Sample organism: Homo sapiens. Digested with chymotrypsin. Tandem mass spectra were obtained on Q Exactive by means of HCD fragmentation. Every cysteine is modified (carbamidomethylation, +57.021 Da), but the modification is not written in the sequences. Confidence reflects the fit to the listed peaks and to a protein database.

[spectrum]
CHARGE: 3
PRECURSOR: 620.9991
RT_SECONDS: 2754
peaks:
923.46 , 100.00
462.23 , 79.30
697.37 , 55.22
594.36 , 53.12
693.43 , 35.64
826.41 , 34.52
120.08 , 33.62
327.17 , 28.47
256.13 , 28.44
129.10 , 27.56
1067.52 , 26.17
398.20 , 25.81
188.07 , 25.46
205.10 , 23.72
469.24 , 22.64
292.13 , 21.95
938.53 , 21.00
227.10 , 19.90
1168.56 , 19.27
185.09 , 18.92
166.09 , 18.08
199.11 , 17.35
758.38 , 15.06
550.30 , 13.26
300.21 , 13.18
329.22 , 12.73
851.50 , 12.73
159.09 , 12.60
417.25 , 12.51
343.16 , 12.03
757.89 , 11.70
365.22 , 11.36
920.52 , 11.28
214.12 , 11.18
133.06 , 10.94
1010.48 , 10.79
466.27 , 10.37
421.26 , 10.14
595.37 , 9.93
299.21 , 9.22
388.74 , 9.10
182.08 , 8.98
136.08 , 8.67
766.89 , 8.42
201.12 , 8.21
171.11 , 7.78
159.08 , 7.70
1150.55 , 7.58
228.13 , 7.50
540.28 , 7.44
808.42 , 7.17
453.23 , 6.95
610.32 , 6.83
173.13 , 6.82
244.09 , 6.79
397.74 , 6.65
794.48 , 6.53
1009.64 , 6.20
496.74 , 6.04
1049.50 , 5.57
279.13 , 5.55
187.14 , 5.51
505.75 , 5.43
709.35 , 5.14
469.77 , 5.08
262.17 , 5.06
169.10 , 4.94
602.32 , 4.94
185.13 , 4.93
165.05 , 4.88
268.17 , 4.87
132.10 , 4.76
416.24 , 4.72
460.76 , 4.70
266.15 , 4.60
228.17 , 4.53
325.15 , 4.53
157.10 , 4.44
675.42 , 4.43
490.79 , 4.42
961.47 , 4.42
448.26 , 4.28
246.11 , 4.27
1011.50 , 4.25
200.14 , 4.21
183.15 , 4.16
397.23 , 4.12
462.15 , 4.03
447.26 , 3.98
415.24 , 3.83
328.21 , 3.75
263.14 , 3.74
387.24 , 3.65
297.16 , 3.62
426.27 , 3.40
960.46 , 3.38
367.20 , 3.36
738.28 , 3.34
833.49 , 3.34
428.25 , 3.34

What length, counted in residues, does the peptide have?
17 residues.

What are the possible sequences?
KVTPPAVTGSPEFERVF - 99%

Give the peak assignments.
- y1 +F, 166.09
- y3 +RV, 421.26
- y4 +E, 550.30
- y5 +F, 697.37
- y6 +E, 826.41
- y7 +P, 923.46
- y7++, 462.23
- y8++ +S, 505.75
- y9 +G, 1067.52
- y10 +T, 1168.56
- y14++, 766.89
- b2 +KV, 228.17
- b3 +T, 329.22
- b4 +P, 426.27
- b5++ +P, 262.17
- b6 +A, 594.36
- b7 +V, 693.43
- b8 +T, 794.48
- b8++, 397.74
- b9 +G, 851.50
- b10 +S, 938.53
- b10++, 469.77
- y7-H2O++, 453.23
- y8-H2O++, 496.74
- y9-H2O, 1049.50
- y10-H2O, 1150.55
- y13-H2O++, 709.35
- y14-H2O++, 757.89
- y14-NH3++, 758.38
- y15-H2O++, 808.42
- b7-H2O, 675.42
- b8-H2O++, 388.74
- b9-H2O, 833.49
- b9-H2O++, 417.25
- b10-H2O, 920.52
- b10-H2O++, 460.76
- int(SP-CO), 157.10
- int(TG), 159.08
- int(PA), 169.10
- int(AV), 171.11
- int(VT-CO), 173.13
- int(SP), 185.09
- int(TP), 199.11
- int(VT), 201.12
- int(PE), 227.10
- int(TGS), 246.11
- int(PPA), 266.15
- int(PAV), 268.17
- int(TGSP), 343.16
- int(PPAV), 365.22
- int(TPPA), 367.20
- int(PPAVT), 466.27
- imm F, 120.08

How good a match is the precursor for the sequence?
The mass error is -1.4 ppm, as the calculated m/z is 621.0000.

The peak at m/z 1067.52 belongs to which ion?
The peak at m/z 1067.52 is the ion y9, which here means the last 9 residues (GSPEFERVF), charge 1+.

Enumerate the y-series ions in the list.
y1, y3, y4, y5, y6, y7, y8, y9, y10 and y14.

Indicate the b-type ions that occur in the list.
b2, b3, b4, b5, b6, b7, b8, b9 and b10.